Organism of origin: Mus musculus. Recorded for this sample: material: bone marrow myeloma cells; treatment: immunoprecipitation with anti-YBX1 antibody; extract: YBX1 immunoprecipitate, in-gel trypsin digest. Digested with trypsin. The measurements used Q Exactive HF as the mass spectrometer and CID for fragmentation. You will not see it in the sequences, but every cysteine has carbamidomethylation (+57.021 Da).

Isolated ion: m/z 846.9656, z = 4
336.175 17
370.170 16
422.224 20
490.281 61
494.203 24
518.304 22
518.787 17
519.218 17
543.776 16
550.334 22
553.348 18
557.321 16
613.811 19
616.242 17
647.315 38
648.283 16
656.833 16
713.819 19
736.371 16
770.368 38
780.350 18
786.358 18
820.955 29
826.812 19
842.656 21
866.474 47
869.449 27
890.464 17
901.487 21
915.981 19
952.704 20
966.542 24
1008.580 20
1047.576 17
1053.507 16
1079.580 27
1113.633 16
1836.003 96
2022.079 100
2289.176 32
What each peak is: y10 (1113.633), y10²⁺ (557.321), y17 (1836.003), y18 (2022.079), b5 (550.334), b8 (866.474), b9²⁺ (490.281), y21-H2O (2289.176)
Candidate: HLLSVTTNLVDVAWGSERPPVPSQPIYALPK (prob. 60%)
Measured neutral mass: 3383.833 Da